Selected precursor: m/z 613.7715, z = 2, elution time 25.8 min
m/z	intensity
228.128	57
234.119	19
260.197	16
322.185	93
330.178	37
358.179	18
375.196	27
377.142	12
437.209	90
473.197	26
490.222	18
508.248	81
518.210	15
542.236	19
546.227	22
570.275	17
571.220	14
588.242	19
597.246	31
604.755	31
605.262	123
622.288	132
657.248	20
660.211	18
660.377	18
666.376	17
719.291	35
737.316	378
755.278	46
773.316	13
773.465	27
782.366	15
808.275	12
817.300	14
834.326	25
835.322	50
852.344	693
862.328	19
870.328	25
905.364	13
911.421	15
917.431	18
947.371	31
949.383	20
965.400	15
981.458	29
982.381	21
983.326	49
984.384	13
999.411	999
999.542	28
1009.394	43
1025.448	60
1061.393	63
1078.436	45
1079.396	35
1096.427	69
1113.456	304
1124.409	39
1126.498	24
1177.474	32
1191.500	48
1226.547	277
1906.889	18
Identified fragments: 322.185: y2 +FR; 437.209: y3 +D; 508.248: y4 +A; 622.288: y5 +N; 737.316: y6 +D; 852.344: y7 +D; 999.411: y8 +F; 1113.456: y9 +N; 375.196: b3 +LNF; 490.222: b4 +D; 605.262: b5 +D; 719.291: b6 +N; 905.364: b8 +AD; 834.326: y7-H2O; 835.322: y7-NH3; 982.381: y8-NH3; 1096.427: y9-NH3; 358.179: b3-NH3; 473.197: b4-NH3; 773.316: b7-NH3; 604.755: precursor-H2O++; 377.142: internal NFD
Proposed sequence: LNFDDNADFR - 99%
Share of listed intensity explained: 70%
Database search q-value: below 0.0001
From protein: Succinate--CoA ligase [ADP-forming] subunit beta, mitochondrial (PDIGIT_LOCUS13543, A0A9W4UTC5)
Residues: 255-264
Species: Periconia digitata
Measured neutral mass: 1225.528 Da
Order not fixed by the main ion series: F9-R10

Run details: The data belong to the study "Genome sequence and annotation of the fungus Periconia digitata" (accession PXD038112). The biological material was derived from Periconia digitata. The digesting enzyme was trypsin. Spectra were acquired on timsTOF Pro.